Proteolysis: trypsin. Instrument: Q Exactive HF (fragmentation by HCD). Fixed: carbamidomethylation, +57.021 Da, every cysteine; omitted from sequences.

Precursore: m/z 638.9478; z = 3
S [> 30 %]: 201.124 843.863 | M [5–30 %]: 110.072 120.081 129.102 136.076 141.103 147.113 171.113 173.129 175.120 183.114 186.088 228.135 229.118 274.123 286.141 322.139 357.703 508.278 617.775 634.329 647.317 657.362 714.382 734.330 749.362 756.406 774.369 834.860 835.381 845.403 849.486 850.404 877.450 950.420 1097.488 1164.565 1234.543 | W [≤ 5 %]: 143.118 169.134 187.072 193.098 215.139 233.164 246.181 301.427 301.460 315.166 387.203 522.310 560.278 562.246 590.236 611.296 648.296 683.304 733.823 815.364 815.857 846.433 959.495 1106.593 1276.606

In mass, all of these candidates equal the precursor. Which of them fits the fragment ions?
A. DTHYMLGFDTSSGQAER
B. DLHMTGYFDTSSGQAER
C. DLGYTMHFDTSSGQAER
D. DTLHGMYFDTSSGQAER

C; DLGYTMHFDTSSGQAER.

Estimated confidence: confident, 99%
Ions assigned:
110.072: immonium H
120.081: immonium F
136.076: immonium Y
143.118: LG-CO internal
171.113: LG internal
175.120: y1
186.088: GQ internal
201.124: a2
229.118: b2
286.141: b3
322.139: GYT internal
560.278: y5
617.775: y11++
647.317: y6
683.304: y12++
733.823: y13++
734.330: y7
815.364: y14++
834.860: y15-H2O++
835.381: y8
843.863: y15++
950.420: y9
1097.488: y10
1234.543: y11